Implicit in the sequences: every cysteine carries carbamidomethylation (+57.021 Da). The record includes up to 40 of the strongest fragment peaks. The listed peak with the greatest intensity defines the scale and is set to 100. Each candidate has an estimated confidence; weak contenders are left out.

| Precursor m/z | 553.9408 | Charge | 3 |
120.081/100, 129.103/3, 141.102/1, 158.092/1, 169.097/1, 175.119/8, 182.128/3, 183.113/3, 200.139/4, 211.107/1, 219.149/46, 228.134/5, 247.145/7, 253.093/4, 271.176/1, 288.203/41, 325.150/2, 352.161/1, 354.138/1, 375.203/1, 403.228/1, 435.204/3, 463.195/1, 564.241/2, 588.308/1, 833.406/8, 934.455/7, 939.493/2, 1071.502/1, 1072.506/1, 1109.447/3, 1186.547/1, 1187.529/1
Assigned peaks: 120.081 = immonium F, 219.149 = a2, 288.203 = y2, 833.406 = y8, 175.119 = y1, 247.145 = b2, 934.455 = y9, 228.134 = internal-VQ, 200.139 = internal-VQ-28, 253.093 = internal-DH, 1186.547 = b11, 588.308 = y5, 354.138 = internal-DHT, 375.203 = b3, 1072.506 = b10, 271.176 = y2-17, 403.228 = y3, 352.161 = internal-VDH, 158.092 = y1-17
Best match: FVQVDHTGSTNADLR (prob. 99%)
Error: -0.4 ppm
Intensity explained: 90%
Backbone bonds with an ion: 9 of 14

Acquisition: The sample comes from Microbacterium sp. The protease used was trypsin. The instrument was Q Exactive HF.